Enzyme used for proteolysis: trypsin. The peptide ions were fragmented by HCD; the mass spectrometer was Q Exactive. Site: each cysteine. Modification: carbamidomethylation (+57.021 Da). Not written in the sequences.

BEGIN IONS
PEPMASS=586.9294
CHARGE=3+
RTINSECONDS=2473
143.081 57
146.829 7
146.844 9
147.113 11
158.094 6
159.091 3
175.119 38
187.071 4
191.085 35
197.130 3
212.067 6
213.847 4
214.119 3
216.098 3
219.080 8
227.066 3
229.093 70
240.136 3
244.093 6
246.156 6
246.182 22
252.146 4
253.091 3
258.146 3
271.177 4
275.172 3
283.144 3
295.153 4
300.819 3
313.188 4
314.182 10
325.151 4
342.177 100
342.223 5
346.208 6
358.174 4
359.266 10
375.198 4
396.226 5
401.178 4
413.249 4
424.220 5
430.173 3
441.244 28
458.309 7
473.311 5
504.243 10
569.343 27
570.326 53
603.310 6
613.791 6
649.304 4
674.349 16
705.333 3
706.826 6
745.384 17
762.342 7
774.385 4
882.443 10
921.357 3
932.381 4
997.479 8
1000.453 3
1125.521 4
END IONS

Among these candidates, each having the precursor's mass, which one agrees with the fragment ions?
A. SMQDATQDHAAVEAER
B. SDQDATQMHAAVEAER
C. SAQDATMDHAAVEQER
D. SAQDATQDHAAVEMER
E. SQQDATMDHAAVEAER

A fits best. Matched ions (b and y): 13 for A, 7 for B, 1 for C, 1 for D and 9 for E.

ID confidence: firm
Fragment ions: {"175.12": "y1", "375.20": "y3", "504.24": "y4", "603.31": "y5", "674.35": "y6", "745.38": "y7", "882.44": "y8", "997.48": "y9", "1125.52": "y10", "613.79": "y11^2", "649.30": "y12^2", "706.83": "y13^2", "219.08": "b2", "158.09": "y1-NH3", "358.17": "y3-NH3", "762.34": "y14-NH3^2", "191.09": "a2"}